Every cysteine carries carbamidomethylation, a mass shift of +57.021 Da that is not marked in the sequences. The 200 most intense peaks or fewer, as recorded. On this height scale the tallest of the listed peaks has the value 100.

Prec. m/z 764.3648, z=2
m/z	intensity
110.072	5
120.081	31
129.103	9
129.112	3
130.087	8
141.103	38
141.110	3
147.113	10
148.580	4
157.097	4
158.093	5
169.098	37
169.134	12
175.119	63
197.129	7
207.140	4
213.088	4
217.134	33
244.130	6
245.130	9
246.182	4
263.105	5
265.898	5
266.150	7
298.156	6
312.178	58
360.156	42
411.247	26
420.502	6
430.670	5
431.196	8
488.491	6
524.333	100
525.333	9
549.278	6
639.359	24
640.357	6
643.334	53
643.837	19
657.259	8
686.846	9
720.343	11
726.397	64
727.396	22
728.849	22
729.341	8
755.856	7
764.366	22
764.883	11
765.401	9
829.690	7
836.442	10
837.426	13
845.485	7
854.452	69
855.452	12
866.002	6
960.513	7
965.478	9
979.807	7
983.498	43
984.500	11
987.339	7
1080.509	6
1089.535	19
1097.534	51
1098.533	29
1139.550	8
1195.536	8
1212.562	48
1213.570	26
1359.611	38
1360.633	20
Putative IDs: {"APFDNEQSDLVHR": "99%"}
PTMs: none | Calculated monoisotopic mass: 1526.7114 Da | Precursor error: +2.4 ppm | Explained intensity: 75% | Source protein: 26S proteasome non-ATPase regulatory subunit 12 (PSMD12, O00232) | Location: 277-289 | Organism: Homo sapiens | Measured neutral mass: 1526.715 Da
Assigned peaks: 175.12 -> y1 | 312.18 -> y2 | 411.25 -> y3 | 524.33 -> y4 | 639.36 -> y5 | 726.40 -> y6 | 854.45 -> y7 | 983.50 -> y8 | 1097.53 -> y9 | 549.28 -> y9++ | 1212.56 -> y10 | 728.85 -> y12++ | 169.10 -> b2 | 431.20 -> b4 | 158.09 -> y1-NH3 | 836.44 -> y7-H2O | 837.43 -> y7-NH3 | 965.48 -> y8-H2O | 1080.51 -> y9-NH3 | 1195.54 -> y10-NH3 | 720.34 -> y12-NH3++ | 298.16 -> b3-H2O | 657.26 -> b6-NH3 | 141.10 -> a2 | 755.86 -> parent-NH3++ | 764.37 -> parent++ | 217.13 -> int PF-CO | 245.13 -> int PF | 263.11 -> int FD | 360.16 -> int PFD | 110.07 -> imm. H | 120.08 -> imm. F | 525.33 -> y4 iso1 | 640.36 -> y5 iso1 | 727.40 -> y6 iso1 | 855.45 -> y7 iso1 | 984.50 -> y8 iso1 | 1098.53 -> y9 iso1 | 1213.57 -> y10 iso1

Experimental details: The sample under study is from Homo sapiens. The fragmentation method was HCD.